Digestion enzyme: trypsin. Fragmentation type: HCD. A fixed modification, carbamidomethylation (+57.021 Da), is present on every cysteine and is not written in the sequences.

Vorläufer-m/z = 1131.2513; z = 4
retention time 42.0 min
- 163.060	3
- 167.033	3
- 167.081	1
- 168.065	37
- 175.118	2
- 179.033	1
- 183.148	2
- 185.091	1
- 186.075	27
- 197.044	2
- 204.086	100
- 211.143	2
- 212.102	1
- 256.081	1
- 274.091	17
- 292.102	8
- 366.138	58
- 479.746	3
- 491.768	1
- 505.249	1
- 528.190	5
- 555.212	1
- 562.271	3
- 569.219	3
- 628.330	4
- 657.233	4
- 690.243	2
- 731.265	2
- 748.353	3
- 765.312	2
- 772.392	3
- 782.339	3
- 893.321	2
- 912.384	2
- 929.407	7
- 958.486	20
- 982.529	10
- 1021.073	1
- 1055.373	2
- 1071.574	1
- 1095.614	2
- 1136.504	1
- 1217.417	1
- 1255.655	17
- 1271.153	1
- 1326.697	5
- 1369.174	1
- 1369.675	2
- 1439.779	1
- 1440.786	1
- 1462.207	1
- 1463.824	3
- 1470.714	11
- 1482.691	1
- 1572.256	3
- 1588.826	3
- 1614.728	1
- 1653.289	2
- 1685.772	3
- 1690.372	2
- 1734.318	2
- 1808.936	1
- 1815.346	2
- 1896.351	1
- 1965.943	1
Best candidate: NPNNDQVFPNGTLAPSIPIWGGSWR carrying about 1785 Da of N-glycan of unsettled composition (confidence 0.90)
Peak labels: 167.081 (int(PS-18)), 168.065 (ox HexNAc-2H2O), 175.118 (y1), 183.148 (int(IP-28)), 185.091 (int(PS)), 186.075 (ox HexNAc-H2O), 204.086 (ox HexNAc), 211.143 (int(IP)), 212.102 (b2), 366.138 (ox HexHexNAc), 479.746 (y8^2), 505.249 (y4), 528.190 (ox Hex2HexNAc), 555.212 (b5), 562.271 (y5), 628.330 (y11^2), 748.353 (y6), 765.312 (b7-17), 782.339 (b7), 912.384 (b8-17), 929.407 (b8), 958.486 (y8), 1071.574 (y9), 1255.655 (y11), 1326.697 (y12), 1369.174 (Y0^2), 1369.675 (Y0^2 13C), 1439.779 (y13), 1440.786 (y13 13C), 1470.714 (Y1^2), 1482.691 (b14), 1572.256 (Y2^2), 1653.289 (Y3^2), 1734.318 (Y4^2), 1808.936 (y17)